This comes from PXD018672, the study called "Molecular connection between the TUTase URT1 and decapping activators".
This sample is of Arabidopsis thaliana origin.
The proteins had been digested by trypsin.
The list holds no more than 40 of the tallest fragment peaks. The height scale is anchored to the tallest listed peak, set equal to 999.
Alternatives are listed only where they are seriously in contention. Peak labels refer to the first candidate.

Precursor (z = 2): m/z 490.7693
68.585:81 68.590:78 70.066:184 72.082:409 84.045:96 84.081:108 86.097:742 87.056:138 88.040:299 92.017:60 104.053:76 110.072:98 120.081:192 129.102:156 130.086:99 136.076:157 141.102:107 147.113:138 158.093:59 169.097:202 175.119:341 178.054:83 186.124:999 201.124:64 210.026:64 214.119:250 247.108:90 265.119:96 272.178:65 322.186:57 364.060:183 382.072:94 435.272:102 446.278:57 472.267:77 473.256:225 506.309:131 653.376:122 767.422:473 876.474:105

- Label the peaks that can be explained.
  72.082 Imm-V
86.097 Imm-L/I
87.056 a1
120.081 Imm-F
158.093 y1-NH3
175.119 y1
186.124 a2
214.119 b2
322.186 y2
435.272 y3
506.309 y4
653.376 y5
767.422 y6

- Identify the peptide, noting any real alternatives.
  NVNFAIFR
Match probability: 0.99

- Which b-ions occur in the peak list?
  b2.

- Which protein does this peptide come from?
  glucan endo-1,3-beta-D-glucosidase (AXX17_At3g50020, A0A178VAF7), residues 214 to 221; the same sequence is also encoded elsewhere (other genes: 3).

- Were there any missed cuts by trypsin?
  Missed sites: 0.